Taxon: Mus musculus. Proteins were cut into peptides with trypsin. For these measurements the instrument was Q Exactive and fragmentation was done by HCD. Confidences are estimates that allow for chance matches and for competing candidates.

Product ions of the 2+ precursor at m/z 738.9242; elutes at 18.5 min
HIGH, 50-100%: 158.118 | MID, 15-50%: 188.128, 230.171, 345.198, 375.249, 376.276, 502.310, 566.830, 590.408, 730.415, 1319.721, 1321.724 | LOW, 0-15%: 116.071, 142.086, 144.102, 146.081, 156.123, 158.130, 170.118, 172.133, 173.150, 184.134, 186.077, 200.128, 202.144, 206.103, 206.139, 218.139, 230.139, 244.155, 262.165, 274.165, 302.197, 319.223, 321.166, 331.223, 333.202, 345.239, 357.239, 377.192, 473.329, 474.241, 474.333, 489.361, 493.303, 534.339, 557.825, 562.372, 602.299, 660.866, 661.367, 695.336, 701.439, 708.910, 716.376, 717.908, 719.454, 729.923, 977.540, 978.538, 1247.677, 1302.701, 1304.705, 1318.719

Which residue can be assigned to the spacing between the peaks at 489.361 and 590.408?
The residue matching the gap of 101.047 is threonine (T), residue mass 101.048.

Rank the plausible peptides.
[TMT6plex]-DEQRETLK[TMT6plex]
Certainty: confident

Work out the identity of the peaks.
230.17 = tag ion, 566.83 = y7++, 730.42 = p-NH3++, 502.31 = y6++, 345.20 = b1, 376.28 = y1, 590.41 = y3, 729.92 = p-H2O++, 474.24 = b2, 489.36 = y2, 493.30 = y6-H2O++, 719.45 = y4, 557.83 = y7-H2O++, 701.44 = y4-H2O, 602.30 = b3